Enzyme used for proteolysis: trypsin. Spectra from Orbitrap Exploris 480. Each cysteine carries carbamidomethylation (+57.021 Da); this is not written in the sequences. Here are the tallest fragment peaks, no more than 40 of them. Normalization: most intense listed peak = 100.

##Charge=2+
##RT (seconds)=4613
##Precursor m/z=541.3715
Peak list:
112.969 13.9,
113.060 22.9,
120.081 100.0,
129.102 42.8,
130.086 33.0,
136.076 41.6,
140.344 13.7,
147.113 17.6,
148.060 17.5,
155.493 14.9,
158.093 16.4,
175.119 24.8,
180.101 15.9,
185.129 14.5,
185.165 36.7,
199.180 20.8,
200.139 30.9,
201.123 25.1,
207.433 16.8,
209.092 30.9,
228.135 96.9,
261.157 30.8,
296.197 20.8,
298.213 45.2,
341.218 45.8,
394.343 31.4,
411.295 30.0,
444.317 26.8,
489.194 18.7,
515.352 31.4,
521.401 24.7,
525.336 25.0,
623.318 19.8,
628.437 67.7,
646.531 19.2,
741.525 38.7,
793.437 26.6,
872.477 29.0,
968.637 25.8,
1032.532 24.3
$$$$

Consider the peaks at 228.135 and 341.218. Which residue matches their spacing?
For a gap of 113.083, the match is leucine or isoleucine (L/I), with residue mass 113.084.

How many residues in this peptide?
A total of 10 residues.

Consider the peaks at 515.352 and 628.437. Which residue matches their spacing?
The spacing of 113.085 matches leucine or isoleucine (L/I), whose residue mass is 113.084.

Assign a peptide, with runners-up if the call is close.
LNLLIALLAK
Estimated confidence: firm
Competing matches: n/a

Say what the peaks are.
b2+	228.135
y6+	628.437
b3+	341.218
int. LIA	298.213
y1-H2O+	129.102
y7+	741.525
y1-NH3+	130.086
y5+	515.352
a2+	200.139
int. LLIA	411.295
y4+	444.317
y9+	968.637
y2-NH3+	201.123
y1+	147.113